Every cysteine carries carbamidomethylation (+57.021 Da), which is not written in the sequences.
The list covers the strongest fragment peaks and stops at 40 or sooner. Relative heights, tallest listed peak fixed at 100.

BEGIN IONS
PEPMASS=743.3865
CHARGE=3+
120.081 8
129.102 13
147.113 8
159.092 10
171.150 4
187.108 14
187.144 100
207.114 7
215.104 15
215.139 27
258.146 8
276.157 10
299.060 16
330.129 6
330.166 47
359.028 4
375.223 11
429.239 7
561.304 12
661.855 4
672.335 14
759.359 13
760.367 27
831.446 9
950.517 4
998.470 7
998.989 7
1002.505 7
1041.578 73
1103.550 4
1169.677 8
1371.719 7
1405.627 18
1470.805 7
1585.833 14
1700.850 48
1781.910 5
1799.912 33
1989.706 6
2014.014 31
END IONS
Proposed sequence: TLDVVN(deam)DVSDKPIGNVWVEK
Assignment confidence: 98%
Elemental formula: C99H158N24O34 | Calculated mass: 2227.1372 Da | Error: +0.2 ppm | Matched intensity: 79% | Bond coverage: 14 of 19 | Precursor neutral mass: 2227.138 Da | Residues whose order the peaks leave open: T1-L2, S9-D10, P12-I13, G14-V16
Annotated peaks: 147.113 y1+, 276.157 y2+, 375.223 y3+, 561.304 y4+, 831.446 y7+, 1041.578 y9+, 1169.677 y10+, 1371.719 y12+, 1470.805 y13+, 1585.833 y14+, 1700.850 y15+, 1799.912 y16+, 2014.014 y18+, 215.139 b2+, 330.166 b3+, 429.239 b4+, 129.102 y1-H2O+, 258.146 y2-H2O+, 1781.910 y16-H2O+, 998.989 y18-NH3++, 187.144 a2+, 187.108 internal VS, 215.104 internal DV, 330.129 internal VN(deam)D, 159.092 imm W

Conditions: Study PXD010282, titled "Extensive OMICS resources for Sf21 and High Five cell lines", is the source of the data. Organisms in this study: Spodoptera frugiperda and Trichoplusia ni. Sample details: strain: High Five; material: cells; extract: tryptic peptides, high pH reversed-phase prefractionated; method: MaxQuant Andromeda peak list, HCD FTMS. The protease here was trypsin. Charge deconvolution was applied to those fragments whose charge was readable.